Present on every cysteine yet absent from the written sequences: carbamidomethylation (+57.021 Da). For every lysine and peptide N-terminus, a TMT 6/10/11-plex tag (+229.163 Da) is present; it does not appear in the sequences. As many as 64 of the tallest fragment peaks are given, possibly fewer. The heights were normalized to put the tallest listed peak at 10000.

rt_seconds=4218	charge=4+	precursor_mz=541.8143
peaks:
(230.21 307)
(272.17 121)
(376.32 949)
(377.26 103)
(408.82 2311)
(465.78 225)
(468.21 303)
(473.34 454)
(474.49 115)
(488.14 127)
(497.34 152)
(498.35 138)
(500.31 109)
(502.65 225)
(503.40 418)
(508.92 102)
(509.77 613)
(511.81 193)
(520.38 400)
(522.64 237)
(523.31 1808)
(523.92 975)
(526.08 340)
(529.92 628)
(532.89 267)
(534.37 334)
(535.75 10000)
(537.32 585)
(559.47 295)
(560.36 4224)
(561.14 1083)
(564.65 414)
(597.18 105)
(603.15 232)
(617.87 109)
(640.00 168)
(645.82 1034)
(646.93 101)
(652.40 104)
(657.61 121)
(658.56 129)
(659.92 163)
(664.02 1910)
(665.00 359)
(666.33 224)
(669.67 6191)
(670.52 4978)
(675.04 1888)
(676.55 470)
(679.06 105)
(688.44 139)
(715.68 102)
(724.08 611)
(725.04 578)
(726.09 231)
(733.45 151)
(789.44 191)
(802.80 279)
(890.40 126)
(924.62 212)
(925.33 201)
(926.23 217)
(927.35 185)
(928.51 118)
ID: GGKDNDKSDSPK (prob. 99%)
Theoretical neutral mass: 2163.2307 Da | Precursor mass error: -1.2 ppm | Species: Rattus norvegicus | Neutral mass: 2163.228 Da | Order not fixed by the main ion series: G1-D4, K7-D9
Labelled peaks: 535.75 = b(9) 3+ | 560.36 = y(3) | 408.82 = b(4) 2+ | 675.04 = y(8) 2+ | 523.31 = b(6) 2+ | 376.32 = y(1) | 473.34 = y(2) | 465.78 = b(5) 2+ | 474.49 = y(2) isotope | 377.26 = y(1) isotope

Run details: Sample species: Rattus norvegicus. Sample conditions: strain: Han Wistar (RjHan:WI); time: 12 weeks on diet; diet: CDAA and CSAA animals mixed in one TMT plex. Proteins were cut into peptides with trypsin. Mass spectrometer: Orbitrap Fusion Lumos. Fragmentation method: CID. Low-resolution MS/MS; allow 0.5 m/z on fragment masses.